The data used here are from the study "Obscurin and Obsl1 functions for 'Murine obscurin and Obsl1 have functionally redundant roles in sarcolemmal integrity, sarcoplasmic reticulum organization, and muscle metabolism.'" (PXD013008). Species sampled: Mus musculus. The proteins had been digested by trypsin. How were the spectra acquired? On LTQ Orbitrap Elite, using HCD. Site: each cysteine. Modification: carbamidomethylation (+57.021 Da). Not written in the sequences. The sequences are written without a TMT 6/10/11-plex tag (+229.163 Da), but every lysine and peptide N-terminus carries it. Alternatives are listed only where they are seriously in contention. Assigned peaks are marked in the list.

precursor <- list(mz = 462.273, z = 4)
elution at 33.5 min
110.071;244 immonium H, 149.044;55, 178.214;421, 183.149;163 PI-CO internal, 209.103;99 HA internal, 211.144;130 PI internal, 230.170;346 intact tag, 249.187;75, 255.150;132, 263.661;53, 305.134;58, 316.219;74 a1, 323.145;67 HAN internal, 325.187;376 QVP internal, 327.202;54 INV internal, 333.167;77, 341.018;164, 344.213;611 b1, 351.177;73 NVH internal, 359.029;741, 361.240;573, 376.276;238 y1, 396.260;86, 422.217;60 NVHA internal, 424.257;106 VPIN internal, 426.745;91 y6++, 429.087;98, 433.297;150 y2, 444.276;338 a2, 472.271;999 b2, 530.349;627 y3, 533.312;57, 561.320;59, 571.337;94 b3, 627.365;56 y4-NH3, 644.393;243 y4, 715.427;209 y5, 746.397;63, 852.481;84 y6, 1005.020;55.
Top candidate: NQVPINVHANPGK, very high
PTMs: only the fixed ones
Elemental formula: C76[13C]8H138N22[15N]2O22
Calculated mass: 1845.0627 Da
Matched intensity: 67%
Bonds covered: 9 of 12
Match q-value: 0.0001
Protein: Myomesin-1 (Myom1, Q62234)
Position in protein: 294-306
Observed mass: 1845.063 Da
Residues the ladder does not order: P4-V7